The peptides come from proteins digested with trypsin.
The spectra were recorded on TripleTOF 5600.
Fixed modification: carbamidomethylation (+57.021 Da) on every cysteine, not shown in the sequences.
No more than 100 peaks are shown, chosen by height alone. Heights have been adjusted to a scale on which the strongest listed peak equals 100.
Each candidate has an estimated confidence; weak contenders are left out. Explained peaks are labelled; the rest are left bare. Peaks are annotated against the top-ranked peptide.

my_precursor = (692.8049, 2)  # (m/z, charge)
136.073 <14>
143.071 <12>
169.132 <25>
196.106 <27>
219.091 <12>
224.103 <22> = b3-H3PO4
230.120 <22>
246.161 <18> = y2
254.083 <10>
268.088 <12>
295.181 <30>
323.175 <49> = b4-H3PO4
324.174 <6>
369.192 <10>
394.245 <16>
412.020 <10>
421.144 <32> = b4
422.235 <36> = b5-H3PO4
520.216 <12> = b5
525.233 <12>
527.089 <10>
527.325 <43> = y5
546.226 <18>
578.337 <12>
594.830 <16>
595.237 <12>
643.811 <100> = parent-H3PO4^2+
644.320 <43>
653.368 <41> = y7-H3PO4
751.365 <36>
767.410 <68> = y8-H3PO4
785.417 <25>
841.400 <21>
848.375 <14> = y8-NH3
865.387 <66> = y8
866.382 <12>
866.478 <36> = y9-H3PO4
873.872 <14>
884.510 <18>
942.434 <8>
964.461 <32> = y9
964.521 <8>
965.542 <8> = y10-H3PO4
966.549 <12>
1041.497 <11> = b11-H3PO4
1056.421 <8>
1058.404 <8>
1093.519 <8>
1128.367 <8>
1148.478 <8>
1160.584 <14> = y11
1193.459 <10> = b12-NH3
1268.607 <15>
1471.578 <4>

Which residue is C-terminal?
Arginine [R].

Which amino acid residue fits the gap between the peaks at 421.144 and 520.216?
Subtraction gives 99.072, which matches the residue mass of valine (V) (99.068).

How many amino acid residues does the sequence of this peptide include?
13 residues.

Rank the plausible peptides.
GS(ph)PVVNGS(ph)PIAAR
Confidence in the match: 99%

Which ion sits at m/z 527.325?
Peak at m/z 527.325, assigned y5: the last 5 residues (PIAAR), charge 1+.

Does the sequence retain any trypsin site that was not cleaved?
There are none.